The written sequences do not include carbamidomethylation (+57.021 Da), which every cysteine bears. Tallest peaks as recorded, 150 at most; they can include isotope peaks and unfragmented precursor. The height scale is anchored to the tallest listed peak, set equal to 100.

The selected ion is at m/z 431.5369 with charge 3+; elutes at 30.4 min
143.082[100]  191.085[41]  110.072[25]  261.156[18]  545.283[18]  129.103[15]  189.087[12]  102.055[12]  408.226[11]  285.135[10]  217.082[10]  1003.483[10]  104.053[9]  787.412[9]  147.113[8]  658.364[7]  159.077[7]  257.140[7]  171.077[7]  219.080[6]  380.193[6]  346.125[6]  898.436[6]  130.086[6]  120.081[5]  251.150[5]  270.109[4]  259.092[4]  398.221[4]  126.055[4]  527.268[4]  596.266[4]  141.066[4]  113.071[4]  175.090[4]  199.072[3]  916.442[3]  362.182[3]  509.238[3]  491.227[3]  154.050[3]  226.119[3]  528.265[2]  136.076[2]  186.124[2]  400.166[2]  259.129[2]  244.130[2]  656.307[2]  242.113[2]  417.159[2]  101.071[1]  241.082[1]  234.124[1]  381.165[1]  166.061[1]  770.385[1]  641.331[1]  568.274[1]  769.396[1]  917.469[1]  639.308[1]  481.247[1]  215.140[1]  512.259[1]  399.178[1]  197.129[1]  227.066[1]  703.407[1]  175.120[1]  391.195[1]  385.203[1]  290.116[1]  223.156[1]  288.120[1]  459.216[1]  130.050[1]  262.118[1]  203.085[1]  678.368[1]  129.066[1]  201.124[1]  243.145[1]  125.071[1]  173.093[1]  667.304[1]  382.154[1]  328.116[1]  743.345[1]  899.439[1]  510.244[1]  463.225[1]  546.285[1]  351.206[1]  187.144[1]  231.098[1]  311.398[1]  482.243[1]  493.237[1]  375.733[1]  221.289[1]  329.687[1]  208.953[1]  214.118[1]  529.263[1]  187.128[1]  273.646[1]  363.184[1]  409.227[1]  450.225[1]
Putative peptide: SMASEEIHFNK, probability 99%
PTMs: none
Calculated monoisotopic mass: 1291.5867 Da
Intensity explained: 66%
Cleavages seen: 9 of 10
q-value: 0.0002
Protein: (Fe-S)-binding protein (TPE_1245, S5ZU81)
Precursor neutral mass: 1291.589 Da
Order taken from the database: S1-M2
Assigned peaks:
y1: 147.113
y2: 261.156
y3: 408.226
y4: 545.283
y5: 658.364
y5++: 329.687
y6: 787.412
y7: 916.442
y8: 1003.483
b2: 219.080
b3: 290.116
y1-H2O: 129.103
y1-NH3: 130.086
y2-H2O: 243.145
y2-NH3: 244.130
y3-NH3: 391.195
y4-NH3: 528.265
y5-NH3: 641.331
y6-H2O: 769.396
y6-NH3: 770.385
y6-H2O++: 385.203
y7-H2O: 898.436
y8-H2O++: 493.237
a2: 191.085
a3: 262.118
int AS-H2O: 141.066
int AS: 159.077
int MA-CO: 175.090
int SE-CO: 189.087
int SE-H2O: 199.072
int MA: 203.085
int SE: 217.082
int IH-CO: 223.156
int EE-CO: 231.098
int EE-H2O: 241.082
int IH: 251.150
int HF-CO: 257.140
int EE: 259.092
int ASE-H2O: 270.109
int HF: 285.135
int ASE: 288.120
int SEE-H2O: 328.116
int SEE: 346.125
int EIH-H2O: 362.182
int EIH: 380.193
int IHF: 398.221
int HFN: 399.178
int ASEE: 417.159
int EEIH: 509.238
int IHFN: 512.259
immonium E: 102.055
immonium M: 104.053
immonium H: 110.072
immonium F: 120.081
int EIH-H2O iso1: 363.184
y3 iso1: 409.227
int EEIH iso1: 510.244
y4-NH3 iso1: 529.263
y4 iso1: 546.285
y7-H2O iso1: 899.439

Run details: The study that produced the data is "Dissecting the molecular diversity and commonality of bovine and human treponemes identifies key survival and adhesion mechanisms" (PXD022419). Conditions of this sample: organism: Treponema pedis; material: cell pellet. Proteins were subjected to digestion with trypsin. Mass spectrometer: Q Exactive.